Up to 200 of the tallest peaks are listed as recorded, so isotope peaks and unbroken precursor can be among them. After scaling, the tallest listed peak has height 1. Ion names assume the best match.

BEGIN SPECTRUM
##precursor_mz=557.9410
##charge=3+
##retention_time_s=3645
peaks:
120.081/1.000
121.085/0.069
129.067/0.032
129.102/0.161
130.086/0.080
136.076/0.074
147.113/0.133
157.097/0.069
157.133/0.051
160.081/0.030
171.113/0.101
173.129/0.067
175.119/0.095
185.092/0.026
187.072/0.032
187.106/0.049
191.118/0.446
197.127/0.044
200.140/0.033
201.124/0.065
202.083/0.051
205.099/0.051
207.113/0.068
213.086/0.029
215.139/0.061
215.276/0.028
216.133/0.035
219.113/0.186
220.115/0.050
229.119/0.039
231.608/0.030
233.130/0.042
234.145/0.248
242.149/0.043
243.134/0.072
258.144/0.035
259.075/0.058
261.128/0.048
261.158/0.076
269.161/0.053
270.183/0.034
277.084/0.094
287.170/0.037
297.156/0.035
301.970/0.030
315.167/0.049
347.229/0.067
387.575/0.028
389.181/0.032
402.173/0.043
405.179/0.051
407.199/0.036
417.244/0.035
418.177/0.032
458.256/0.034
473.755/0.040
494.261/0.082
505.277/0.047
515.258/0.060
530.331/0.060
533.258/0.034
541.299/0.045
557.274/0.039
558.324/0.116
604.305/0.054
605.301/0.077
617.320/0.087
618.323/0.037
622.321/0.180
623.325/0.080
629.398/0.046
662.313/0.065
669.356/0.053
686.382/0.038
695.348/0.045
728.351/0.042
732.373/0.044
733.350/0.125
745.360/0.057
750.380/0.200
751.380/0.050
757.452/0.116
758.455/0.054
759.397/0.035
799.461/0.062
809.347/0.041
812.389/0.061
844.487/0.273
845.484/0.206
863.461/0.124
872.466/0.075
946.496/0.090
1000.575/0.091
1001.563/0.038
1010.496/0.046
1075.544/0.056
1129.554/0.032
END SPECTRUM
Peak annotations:
* 147.113 = y1
* 234.145 = y2
* 347.229 = y3
* 494.261 = y4
* 622.321 = y5
* 750.380 = y6
* 863.461 = y7
* 1010.496 = y8
* 219.113 = b2
* 662.313 = b7
* 809.347 = b8
* 129.102 = y1-H2O
* 130.086 = y1-NH3
* 216.133 = y2-H2O
* 558.324 = y5-CH4SO
* 604.305 = y5-H2O
* 605.301 = y5-NH3
* 686.382 = y6-CH4SO
* 732.373 = y6-H2O
* 733.350 = y6-NH3
* 799.461 = y7-CH4SO
* 946.496 = y8-CH4SO
* 1075.544 = y9-CH4SO
* 402.173 = b5-H2O
* 515.258 = b6-H2O
* 191.118 = a2
* 129.067 = AG internal
* 173.129 = SL-CO internal
* 201.124 = SL internal
* 202.083 = GGS internal
* 215.139 = LE-CO internal
* 233.130 = M(ox)L-CO internal
* 242.149 = LQ internal
* 243.134 = LE internal
* 258.144 = GSL internal
* 259.075 = EM(ox)-H2O internal
* 261.128 = M(ox)L internal
* 277.084 = EM(ox) internal
* 315.167 = GGSL internal
* 120.081 = imm F
* 121.085 = imm F M+1
* 220.115 = b2 M+1
* 623.325 = y5 M+1
* 751.380 = y6 M+1
Sequence: FAGGSLEM(ox)LQQM(ox)ISK
Certainty: near certain
Modified residues: oxidation on M8 and oxidation on M12
Calculated mass: 1670.8008 Da
Precursor mass error: +0.2 ppm
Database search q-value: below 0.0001
Protein: enoyl-CoA hydratase (HADHA, A0A3Q1NDR1)
Protein positions: 618-632
Neutral mass: 1670.801 Da
Order not shown by the fragments: F1-A2, G3-E7

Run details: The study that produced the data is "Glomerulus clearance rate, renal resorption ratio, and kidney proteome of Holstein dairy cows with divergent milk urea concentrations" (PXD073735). In terms of species, the sample is from Bos taurus. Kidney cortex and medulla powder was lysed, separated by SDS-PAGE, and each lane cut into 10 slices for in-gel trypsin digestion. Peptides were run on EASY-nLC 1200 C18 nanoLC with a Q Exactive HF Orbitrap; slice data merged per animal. Sample details: strain: German Holstein; material: kidney cortex and medulla; medium: total mixed ration, 15% crude protein. Peptides were produced with trypsin as the protease. The measurements were made on Q Exactive HF.